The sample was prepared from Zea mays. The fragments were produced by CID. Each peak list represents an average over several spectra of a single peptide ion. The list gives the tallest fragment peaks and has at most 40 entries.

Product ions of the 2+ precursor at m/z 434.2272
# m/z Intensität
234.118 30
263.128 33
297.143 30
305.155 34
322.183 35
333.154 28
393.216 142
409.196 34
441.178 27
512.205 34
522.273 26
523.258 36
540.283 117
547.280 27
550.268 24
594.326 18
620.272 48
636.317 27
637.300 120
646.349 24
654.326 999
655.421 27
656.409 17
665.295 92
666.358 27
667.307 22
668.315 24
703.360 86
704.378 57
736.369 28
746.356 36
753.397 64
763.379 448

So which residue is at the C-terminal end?
Arginine, R.

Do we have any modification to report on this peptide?
No modification to report.

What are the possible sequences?
NVNFAFR
Probability: 99%

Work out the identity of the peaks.
322.183,y2
393.216,y3
540.283,y4
654.326,y5
753.397,y6
305.155,y2-NH3
522.273,y4-H2O
523.258,y4-NH3
637.300,y5-NH3
736.369,y6-NH3
333.154,internal NFA

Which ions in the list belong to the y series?
y2, y3, y4, y5 and y6.

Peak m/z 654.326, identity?
The peak at m/z 654.326 is assigned to y5, which represents the last 5 residues (NFAFR), charge 1+.